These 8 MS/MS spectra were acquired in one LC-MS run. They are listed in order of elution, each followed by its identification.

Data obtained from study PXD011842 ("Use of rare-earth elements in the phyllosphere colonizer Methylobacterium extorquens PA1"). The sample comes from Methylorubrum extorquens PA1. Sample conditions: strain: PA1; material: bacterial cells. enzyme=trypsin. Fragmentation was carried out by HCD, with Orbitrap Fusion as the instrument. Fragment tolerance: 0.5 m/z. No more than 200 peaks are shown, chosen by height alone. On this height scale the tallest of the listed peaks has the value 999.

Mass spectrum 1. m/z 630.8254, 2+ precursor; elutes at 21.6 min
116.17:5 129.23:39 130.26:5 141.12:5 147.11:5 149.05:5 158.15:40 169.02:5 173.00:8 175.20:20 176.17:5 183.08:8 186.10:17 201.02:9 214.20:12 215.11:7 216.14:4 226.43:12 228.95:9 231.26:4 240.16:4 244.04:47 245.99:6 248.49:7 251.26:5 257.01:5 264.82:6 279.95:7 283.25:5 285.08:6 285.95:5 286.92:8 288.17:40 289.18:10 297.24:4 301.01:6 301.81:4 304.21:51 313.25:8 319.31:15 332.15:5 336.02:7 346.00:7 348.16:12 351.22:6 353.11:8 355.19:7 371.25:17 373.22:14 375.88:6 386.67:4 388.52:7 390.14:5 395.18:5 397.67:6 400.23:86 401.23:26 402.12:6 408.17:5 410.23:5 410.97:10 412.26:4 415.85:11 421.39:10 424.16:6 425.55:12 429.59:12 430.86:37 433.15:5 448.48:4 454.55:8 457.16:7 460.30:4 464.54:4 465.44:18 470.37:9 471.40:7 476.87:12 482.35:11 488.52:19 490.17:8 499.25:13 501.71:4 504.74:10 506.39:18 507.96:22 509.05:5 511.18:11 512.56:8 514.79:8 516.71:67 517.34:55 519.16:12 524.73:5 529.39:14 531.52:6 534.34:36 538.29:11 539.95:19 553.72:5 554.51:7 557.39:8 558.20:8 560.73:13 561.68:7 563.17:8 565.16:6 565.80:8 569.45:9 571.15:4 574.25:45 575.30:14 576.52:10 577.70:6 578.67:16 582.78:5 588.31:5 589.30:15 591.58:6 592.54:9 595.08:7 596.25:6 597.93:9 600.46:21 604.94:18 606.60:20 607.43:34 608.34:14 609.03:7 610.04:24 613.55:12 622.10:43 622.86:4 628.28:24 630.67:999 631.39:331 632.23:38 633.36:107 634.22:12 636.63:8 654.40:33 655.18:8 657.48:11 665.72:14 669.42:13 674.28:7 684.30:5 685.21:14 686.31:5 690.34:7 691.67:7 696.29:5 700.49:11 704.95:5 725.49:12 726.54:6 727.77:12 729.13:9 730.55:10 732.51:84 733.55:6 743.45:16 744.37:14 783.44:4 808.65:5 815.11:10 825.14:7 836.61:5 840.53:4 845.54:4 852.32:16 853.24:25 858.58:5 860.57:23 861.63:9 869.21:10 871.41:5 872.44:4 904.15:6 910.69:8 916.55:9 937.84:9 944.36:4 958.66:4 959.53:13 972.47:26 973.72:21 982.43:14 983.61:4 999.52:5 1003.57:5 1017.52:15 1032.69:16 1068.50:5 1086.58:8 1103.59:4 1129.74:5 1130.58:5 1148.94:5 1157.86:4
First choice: LDGDKVVTEER
How sure: 99%
Peak annotations: y1-NH3 (158.15), y1 (175.20), y2 (304.21), a4 (373.22), b4 (401.23), b4 13C (402.12), y7 2+ (430.86), y8 2+ (488.52), y9 2+ (516.71), b5 (529.39), y4 (534.34), y10 2+ (574.25), p-H2O 2+ (622.10), y5 (633.36), y5 13C (634.22), y6 (732.51), y6 13C (733.55), y7 (860.57), y7 13C (861.63), y9 (1032.69), b10 (1086.58)

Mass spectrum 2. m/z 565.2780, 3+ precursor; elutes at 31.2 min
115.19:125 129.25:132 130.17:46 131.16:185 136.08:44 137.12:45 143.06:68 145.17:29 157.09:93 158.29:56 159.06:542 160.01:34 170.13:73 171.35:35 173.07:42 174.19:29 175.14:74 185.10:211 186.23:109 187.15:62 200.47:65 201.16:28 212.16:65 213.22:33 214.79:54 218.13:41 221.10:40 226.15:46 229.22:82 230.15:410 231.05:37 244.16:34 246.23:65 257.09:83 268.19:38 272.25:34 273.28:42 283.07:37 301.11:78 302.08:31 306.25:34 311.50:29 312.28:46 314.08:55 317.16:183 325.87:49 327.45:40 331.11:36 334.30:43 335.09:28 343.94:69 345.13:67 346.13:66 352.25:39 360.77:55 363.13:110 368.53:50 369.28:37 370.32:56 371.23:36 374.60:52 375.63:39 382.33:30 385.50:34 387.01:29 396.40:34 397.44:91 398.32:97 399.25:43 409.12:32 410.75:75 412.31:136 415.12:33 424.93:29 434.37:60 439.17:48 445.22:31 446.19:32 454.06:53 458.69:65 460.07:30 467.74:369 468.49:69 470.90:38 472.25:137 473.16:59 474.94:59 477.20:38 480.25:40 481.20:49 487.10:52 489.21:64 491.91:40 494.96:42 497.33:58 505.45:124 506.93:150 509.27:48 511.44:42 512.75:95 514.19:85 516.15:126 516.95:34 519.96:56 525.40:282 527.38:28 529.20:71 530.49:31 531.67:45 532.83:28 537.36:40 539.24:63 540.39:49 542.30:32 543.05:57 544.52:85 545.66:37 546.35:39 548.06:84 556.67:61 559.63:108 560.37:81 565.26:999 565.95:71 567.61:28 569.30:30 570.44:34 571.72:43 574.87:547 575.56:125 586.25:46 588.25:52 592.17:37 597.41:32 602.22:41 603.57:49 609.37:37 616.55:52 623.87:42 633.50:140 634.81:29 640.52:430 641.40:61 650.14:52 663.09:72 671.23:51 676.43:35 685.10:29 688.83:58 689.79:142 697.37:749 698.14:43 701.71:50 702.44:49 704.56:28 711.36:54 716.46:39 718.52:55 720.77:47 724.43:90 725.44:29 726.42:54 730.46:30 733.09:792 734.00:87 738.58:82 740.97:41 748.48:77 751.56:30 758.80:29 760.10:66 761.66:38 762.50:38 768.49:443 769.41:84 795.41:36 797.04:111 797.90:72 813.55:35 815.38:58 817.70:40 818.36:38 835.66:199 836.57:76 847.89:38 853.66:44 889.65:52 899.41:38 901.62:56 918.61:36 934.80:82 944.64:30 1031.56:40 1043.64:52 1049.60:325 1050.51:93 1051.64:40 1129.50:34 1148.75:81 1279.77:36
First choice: TGAANMVDVSDKAATSR
How sure: 99%
Peak annotations: a2 (131.16), b2 (159.06), y1 (175.14), b3-H2O (212.16), b3 (230.15), b4 (301.11), y3 (363.13), b5-NH3 (398.32), y4 (434.37), y9 2+ (467.74), y14 3+ (489.21), y5 (505.45), y10 2+ (525.40), b6-NH3 (529.20), b6 (546.35), p-H2O 3+ (559.63), y11 2+ (574.87), y6 (633.50), y12 2+ (640.52), y13 2+ (697.37), y14 2+ (733.09), y7 (748.48), y15 2+ (768.49), y16 2+ (797.04), y8 (835.66), y8 13C (836.57), y10 (1049.60), y10 13C (1050.51), y11 (1148.75), y12 (1279.77)

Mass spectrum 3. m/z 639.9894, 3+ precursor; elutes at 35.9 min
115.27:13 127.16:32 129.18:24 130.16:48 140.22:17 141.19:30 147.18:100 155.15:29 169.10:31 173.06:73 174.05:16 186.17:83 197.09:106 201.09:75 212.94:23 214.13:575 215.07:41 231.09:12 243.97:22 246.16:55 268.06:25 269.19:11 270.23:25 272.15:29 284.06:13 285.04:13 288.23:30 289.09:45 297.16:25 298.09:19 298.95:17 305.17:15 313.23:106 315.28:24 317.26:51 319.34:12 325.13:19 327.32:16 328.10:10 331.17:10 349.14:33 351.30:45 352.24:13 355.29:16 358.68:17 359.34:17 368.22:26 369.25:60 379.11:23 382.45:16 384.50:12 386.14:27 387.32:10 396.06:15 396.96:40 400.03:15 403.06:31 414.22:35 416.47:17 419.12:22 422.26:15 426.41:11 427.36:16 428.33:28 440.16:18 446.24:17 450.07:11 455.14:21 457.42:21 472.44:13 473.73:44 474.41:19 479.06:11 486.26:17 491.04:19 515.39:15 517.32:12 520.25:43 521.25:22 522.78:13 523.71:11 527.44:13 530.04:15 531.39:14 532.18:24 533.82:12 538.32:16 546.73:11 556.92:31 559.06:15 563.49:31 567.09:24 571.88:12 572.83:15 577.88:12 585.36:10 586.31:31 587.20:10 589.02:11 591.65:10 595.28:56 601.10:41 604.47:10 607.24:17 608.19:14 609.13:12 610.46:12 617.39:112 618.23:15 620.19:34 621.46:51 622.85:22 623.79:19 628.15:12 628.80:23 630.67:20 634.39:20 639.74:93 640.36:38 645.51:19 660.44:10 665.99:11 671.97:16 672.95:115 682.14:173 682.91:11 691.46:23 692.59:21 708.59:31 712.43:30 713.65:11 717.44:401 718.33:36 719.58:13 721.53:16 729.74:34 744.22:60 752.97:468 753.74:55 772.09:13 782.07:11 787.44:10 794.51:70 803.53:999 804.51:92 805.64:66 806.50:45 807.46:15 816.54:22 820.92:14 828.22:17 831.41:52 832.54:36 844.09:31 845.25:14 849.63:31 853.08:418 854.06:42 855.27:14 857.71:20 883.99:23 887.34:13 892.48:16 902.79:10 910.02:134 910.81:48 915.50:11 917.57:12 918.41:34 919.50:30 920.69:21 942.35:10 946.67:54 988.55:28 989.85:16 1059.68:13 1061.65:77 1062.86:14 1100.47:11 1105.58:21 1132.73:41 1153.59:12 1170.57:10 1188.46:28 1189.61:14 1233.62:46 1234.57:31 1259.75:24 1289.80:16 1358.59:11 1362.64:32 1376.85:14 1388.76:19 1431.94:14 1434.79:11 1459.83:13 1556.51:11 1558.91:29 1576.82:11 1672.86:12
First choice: VNVTAAETADDASRAEAVK
How sure: 99%
Peak annotations: y1 (147.18), a2 (186.17), b2-NH3 (197.09), b2 (214.13), y2 (246.16), b3 (313.23), y3 (317.26), b4 (414.22), y4-H2O (428.33), y12 2+ (617.39), y13-H2O 2+ (672.95), y13 2+ (682.14), y14 2+ (717.44), y15 2+ (752.97), y16 2+ (803.53), y8 (831.41), y8 13C (832.54), y17 2+ (853.08), y18 2+ (910.02), y10 (1061.65), y11 (1132.73), y12 (1233.62), y12 13C (1234.57), y13 (1362.64)

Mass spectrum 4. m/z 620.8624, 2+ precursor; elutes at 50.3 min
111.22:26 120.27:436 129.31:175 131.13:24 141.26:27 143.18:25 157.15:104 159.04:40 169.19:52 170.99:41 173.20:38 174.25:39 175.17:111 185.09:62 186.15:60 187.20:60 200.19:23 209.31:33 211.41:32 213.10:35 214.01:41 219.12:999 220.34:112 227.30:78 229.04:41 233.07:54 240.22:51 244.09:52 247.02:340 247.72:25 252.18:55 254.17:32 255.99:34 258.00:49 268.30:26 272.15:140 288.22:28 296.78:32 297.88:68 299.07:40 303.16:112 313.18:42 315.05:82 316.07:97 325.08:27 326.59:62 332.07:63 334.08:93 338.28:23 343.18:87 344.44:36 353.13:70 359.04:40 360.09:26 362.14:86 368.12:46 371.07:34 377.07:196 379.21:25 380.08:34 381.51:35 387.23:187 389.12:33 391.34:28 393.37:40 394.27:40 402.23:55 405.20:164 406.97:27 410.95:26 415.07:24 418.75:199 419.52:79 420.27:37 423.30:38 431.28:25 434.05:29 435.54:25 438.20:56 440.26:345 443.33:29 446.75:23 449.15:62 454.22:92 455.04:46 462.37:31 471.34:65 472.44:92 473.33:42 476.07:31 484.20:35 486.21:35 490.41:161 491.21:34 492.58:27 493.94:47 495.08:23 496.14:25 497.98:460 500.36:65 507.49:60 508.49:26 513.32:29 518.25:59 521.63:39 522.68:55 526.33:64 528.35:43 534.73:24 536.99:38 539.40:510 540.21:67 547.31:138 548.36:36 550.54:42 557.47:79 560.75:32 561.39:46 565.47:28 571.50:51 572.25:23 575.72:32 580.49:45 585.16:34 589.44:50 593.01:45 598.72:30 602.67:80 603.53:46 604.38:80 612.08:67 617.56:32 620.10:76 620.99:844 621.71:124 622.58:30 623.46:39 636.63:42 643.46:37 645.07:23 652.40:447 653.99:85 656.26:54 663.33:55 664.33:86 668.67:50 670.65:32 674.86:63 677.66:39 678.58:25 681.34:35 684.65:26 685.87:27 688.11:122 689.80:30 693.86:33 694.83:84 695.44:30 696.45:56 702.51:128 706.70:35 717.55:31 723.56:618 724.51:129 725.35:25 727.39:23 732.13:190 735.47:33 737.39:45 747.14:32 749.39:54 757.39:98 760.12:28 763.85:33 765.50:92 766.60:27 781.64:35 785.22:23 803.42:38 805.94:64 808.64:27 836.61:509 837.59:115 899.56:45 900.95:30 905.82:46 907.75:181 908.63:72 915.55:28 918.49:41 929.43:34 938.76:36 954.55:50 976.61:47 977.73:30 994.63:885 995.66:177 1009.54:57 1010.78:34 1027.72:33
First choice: FVSALALVHQR
How sure: 99%
Peak annotations: y1-H2O (157.15), y1 (175.17), a2 (219.12), b2 (247.02), y2 (303.16), b4-H2O (387.23), b4 (405.20), y7 2+ (418.75), y3 (440.26), a5 (490.41), y9 2+ (497.98), b5-H2O (500.36), y4 (539.40), y4 13C (540.21), y10 2+ (547.31), b6 (589.44), y5 (652.40), b7 (702.51), y6 (723.56), y6 13C (724.51), y7 (836.61), y7 13C (837.59), y8 (907.75), y8 13C (908.63), y9 (994.63), y9 13C (995.66)

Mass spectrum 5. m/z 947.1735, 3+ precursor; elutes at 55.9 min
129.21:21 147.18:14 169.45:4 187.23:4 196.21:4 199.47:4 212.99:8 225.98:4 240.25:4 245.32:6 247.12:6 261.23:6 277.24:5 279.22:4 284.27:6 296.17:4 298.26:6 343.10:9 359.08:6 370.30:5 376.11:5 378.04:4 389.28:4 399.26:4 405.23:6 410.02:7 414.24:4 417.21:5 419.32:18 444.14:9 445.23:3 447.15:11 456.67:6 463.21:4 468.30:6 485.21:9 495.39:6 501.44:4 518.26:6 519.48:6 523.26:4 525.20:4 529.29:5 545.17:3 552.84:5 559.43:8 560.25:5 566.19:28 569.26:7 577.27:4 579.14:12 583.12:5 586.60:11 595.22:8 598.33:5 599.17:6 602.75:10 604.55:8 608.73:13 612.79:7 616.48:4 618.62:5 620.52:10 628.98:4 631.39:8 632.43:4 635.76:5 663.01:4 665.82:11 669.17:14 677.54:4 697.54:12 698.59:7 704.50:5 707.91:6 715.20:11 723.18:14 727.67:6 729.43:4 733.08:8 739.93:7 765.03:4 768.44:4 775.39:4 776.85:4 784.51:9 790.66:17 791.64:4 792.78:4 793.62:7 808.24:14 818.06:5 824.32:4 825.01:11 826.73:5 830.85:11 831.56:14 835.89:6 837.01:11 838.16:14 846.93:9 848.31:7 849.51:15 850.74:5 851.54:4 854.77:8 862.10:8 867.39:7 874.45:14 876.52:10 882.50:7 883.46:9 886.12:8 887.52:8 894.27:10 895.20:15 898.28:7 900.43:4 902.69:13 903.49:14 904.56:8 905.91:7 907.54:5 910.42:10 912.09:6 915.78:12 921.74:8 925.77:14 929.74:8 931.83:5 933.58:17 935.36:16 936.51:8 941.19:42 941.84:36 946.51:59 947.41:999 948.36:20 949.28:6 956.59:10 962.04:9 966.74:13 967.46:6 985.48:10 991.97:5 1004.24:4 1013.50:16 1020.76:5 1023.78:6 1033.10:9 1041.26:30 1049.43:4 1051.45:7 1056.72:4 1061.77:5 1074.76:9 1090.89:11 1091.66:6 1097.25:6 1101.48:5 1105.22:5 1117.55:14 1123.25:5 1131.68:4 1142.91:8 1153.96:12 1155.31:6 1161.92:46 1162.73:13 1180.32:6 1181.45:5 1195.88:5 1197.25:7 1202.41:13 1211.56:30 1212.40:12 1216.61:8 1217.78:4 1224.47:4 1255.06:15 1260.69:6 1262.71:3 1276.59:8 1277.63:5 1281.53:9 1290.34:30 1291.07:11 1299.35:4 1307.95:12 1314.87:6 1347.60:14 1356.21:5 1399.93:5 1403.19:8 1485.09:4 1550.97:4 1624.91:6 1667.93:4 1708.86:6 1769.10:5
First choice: LLTHPDRNGIVYTLDRTDGALVSANK
How sure: 90%
Peak annotations: y1-H2O (129.21), y1 (147.18), y2 (261.23), y4 (419.32), y5 (518.26), b10 2+ (559.43), y11 2+ (566.19), y6 (631.39), b6 (677.54), y16 2+ (862.10), y9 (874.45), p-H2O 3+ (941.19), b18 2+ (1041.26), b20 2+ (1105.22), b10 (1117.55), y11 (1131.68), b21 2+ (1161.92), b22 2+ (1211.56), b11 (1216.61), b11 13C (1217.78), b23 2+ (1255.06), b24 2+ (1290.34), b25 2+ (1347.60), b15 (1708.86)

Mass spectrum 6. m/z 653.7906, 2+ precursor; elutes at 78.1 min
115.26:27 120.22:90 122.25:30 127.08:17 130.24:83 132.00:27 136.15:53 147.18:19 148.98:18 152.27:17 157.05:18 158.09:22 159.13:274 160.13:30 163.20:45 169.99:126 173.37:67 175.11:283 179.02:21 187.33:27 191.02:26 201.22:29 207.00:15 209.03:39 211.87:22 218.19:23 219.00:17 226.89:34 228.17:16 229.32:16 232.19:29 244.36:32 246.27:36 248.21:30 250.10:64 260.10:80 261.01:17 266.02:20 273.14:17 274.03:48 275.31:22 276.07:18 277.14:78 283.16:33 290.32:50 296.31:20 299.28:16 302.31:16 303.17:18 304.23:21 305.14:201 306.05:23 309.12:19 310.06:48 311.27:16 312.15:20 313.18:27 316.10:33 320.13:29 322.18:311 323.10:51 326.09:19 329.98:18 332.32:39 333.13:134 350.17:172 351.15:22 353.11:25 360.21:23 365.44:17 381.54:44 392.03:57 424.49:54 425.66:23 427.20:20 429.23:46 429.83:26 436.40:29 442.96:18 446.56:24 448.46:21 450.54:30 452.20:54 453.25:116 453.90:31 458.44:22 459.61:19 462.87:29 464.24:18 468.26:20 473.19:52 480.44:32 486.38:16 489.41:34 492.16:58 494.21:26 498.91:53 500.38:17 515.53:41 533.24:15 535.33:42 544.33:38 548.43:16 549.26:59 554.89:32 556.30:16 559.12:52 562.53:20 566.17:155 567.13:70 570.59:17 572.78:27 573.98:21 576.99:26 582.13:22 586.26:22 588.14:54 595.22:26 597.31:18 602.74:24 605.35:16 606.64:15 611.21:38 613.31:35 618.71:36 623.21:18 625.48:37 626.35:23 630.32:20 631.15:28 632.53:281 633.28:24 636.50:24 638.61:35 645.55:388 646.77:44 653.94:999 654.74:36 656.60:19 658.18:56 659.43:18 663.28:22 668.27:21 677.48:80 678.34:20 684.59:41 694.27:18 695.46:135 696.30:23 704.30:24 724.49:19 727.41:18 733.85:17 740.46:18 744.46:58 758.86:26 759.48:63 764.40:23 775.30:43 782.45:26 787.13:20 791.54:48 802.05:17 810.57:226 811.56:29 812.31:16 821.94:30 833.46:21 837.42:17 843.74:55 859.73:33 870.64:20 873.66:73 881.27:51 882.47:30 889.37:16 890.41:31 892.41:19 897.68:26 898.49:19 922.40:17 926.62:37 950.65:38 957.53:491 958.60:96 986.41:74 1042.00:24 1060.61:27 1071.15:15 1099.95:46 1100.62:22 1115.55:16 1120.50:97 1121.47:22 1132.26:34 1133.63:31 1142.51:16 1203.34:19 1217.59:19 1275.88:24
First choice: WYFDEIYDR
How sure: 99%
Peak annotations: imm(F) (120.22), imm(Y) (136.15), y1 (175.11), y2 (290.32), a2 (322.18), b2 (350.17), b2 13C (351.15), y3 (453.25), y4-NH3 (549.26), y4 (566.17), y4 13C (567.13), y5 (695.46), y5 13C (696.30), y6 (810.57), y6 13C (811.56), y7 (957.53), y7 13C (958.60), y8 (1120.50), y8 13C (1121.47)

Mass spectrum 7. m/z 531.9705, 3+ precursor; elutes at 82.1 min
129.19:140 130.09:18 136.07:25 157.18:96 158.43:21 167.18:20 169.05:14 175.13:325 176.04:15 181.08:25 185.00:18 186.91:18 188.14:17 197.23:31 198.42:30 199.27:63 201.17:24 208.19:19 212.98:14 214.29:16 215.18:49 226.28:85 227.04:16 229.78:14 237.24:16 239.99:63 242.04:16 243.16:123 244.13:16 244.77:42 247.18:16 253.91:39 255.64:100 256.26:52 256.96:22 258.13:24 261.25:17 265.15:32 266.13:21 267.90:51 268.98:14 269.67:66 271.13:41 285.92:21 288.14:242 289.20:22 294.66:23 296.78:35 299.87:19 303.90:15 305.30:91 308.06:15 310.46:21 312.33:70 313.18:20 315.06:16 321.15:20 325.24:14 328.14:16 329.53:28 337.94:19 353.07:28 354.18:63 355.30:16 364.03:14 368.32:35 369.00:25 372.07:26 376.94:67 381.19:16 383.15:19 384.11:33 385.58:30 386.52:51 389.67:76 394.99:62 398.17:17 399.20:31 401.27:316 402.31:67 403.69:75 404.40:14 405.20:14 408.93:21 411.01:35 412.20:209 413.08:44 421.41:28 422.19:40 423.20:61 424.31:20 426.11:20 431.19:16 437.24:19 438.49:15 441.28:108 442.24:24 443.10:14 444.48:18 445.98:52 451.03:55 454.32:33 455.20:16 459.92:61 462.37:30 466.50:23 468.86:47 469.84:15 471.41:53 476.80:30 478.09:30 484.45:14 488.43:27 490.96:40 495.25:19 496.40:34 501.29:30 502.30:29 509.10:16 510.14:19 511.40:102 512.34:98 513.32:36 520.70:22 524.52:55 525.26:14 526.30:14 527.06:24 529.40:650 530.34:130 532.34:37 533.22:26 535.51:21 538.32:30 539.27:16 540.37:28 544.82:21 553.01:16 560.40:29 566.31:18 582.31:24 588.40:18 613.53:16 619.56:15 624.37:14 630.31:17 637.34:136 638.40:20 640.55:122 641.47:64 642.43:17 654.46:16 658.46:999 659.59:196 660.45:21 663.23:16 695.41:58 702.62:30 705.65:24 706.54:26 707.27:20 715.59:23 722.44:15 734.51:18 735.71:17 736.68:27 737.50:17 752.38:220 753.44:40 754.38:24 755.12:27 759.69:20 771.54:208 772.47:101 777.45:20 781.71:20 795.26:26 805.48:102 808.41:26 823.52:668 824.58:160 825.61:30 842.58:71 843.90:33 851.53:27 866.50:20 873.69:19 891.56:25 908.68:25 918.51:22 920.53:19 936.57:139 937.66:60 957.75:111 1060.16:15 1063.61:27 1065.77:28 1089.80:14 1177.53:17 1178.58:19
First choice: KPQSPVDALEQLLR
How sure: 99%
Peak annotations: y1-H2O (157.18), y1 (175.13), b2 (226.28), y2 (288.14), b3 (354.18), b3 13C (355.30), y3 (401.27), y3 13C (402.31), b8 2+ (412.20), b4 (441.28), b4 13C (442.24), y4-H2O (511.40), y4 (529.40), y4 13C (530.34), b5 (538.32), b6 (637.34), b6 13C (638.40), y5 (658.46), y5 13C (659.59), b7 (752.38), b7 13C (753.44), y6 (771.54), y6 13C (772.47), b8-H2O (805.48), b8 (823.52), b8 13C (824.58), y7 (842.58), b9 (936.57), b9 13C (937.66)

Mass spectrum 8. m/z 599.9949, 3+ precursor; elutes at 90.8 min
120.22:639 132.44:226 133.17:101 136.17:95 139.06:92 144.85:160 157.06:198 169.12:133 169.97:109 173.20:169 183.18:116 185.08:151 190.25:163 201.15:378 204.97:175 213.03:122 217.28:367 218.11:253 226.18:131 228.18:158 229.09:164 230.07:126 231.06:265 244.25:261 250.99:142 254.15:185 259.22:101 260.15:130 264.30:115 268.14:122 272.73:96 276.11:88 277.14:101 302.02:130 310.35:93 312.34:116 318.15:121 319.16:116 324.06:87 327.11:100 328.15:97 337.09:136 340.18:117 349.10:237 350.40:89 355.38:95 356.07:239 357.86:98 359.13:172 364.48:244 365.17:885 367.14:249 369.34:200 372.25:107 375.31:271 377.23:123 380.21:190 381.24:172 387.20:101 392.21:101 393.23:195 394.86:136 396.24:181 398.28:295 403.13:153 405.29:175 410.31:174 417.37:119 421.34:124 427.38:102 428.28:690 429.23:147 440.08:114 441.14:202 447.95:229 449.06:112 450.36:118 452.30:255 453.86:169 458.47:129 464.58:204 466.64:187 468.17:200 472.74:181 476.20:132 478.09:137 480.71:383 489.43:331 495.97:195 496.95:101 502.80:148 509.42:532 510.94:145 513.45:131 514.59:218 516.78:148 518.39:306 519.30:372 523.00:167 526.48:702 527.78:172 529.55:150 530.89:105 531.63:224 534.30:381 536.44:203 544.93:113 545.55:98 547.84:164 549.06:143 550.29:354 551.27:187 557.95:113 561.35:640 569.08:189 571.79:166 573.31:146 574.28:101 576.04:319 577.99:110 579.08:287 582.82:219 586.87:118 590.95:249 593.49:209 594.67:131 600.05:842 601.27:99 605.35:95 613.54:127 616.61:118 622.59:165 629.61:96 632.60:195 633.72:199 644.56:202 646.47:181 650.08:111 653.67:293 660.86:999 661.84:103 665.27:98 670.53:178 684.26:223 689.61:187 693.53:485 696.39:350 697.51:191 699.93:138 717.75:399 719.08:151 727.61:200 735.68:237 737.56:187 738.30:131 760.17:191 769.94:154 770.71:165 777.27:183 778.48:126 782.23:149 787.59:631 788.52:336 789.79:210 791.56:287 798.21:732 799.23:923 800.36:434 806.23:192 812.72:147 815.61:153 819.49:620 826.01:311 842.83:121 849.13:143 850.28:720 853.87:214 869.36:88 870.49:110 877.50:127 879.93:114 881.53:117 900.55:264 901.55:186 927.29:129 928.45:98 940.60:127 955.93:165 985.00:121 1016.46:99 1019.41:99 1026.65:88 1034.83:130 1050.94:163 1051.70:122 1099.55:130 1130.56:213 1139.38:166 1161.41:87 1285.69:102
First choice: C(+57.02)GFLGLLHLEIIQER
How sure: 99%
Peak annotations: imm(F) (120.22), b3 (365.17), y8 2+ (519.30), y9 2+ (576.04), y10 2+ (632.60), y11 2+ (660.86), y12 2+ (717.75), y6 (787.59), y6 13C (788.52), y14 2+ (819.49), y7 (900.55), y7 13C (901.55)